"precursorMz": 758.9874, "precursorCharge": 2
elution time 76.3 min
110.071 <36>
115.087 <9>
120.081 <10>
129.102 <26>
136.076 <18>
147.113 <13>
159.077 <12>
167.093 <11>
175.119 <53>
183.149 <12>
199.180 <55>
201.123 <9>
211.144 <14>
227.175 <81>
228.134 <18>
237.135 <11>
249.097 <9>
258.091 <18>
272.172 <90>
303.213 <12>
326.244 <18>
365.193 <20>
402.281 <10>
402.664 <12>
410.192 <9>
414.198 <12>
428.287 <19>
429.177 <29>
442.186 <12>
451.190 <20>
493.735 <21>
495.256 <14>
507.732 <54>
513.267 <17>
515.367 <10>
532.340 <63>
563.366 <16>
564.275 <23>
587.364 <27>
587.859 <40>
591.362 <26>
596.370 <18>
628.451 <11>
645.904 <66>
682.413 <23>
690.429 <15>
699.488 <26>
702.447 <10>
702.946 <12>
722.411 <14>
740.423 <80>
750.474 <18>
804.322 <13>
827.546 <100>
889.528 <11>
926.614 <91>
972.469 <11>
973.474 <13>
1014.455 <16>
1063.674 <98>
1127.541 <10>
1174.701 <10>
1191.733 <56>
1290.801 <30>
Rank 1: LIVQHVQALLVKR
Chance of being right: 0.99
Other contenders: none
PTMs: none
Molecular formula: C70H125N21O16
Mass error: -0.7 ppm
Intensity explained: 60%
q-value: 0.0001
Taxon: Bos taurus
Ion assignments:
110.071 H immonium
175.119 y1
199.180 a2
227.175 b2
228.134 int(VQ)
237.135 int(HV)
303.213 y2
326.244 b3
365.193 int(VQH)
402.281 y3
515.367 y4
532.340 y9++
563.366 a5
587.859 y10-NH3++
591.362 b5
596.370 y10++
628.451 y5
645.904 y11++
690.429 b6
699.488 y6
702.447 y12++
702.946 y12++ 13C
750.474 p-NH3++
827.546 y7
889.528 b8
926.614 y8
1063.674 y9
1174.701 y10-NH3
1191.733 y10
1290.801 y11

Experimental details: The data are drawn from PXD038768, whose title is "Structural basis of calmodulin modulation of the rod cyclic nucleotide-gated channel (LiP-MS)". Species of origin: Bos taurus. Sample conditions: material: rod outer segment membranes. The digest was prepared with trypsin. Measured on Orbitrap Exploris 480 (HCD).